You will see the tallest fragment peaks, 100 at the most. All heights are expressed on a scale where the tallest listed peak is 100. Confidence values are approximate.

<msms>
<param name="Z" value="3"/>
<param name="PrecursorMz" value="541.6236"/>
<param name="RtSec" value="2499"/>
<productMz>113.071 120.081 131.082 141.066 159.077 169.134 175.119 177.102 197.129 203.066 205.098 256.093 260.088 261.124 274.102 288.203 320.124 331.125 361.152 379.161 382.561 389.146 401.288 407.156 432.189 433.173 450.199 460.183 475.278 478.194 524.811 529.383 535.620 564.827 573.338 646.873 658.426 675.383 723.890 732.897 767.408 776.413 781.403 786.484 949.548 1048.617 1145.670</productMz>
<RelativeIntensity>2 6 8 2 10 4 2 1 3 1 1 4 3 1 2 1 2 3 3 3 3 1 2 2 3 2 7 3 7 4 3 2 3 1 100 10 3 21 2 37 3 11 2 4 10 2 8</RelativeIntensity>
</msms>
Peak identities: 175.119 -> y1 +R; 288.203 -> y2 +I; 401.288 -> y3 +I; 529.383 -> y4 +K; 658.426 -> y5 +E; 786.484 -> y6 +Q; 949.548 -> y7 +Y; 475.278 -> y7^2; 1048.617 -> y8 +V; 524.811 -> y8^2; 1145.670 -> y9 +P; 573.338 -> y9^2; 646.873 -> y10^2 +F; 675.383 -> y11^2 +G; 732.897 -> y12^2 +D; 776.413 -> y13^2 +S; 159.077 -> b2 +AS; 274.102 -> b3 +D; 331.125 -> b4 +G; 478.194 -> b5 +F; 564.827 -> y9-NH3^2; 723.890 -> y12-H2O^2; 767.408 -> y13-H2O^2; 141.066 -> b2-H2O; 256.093 -> b3-H2O; 460.183 -> b5-H2O; 131.082 -> a2; 450.199 -> a5; 535.620 -> precursor-H2O^3; 169.134 -> internal PV-CO; 177.102 -> internal GF-CO; 197.129 -> internal PV; 203.066 -> internal SD; 205.098 -> internal GF; 260.088 -> internal SDG; 320.124 -> internal DGF; 407.156 -> internal SDGF; 120.081 -> immonium F
Best candidate: ASDGFPVYQEKIIR
How sure: confident
Formula: C74H115N19O22
Mass error: +1.6 ppm
Protein match: Ankyrin repeat and MYND domain-containing protein 2 (ANKMY2, Q8IV38)
Residues: 255-268
Organism: Homo sapiens
Neutral mass: 1621.849 Da
Residues the ladder does not order: none

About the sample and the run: Sample origin: Homo sapiens. The proteins were cleaved with trypsin. Which fragmentation method? HCD.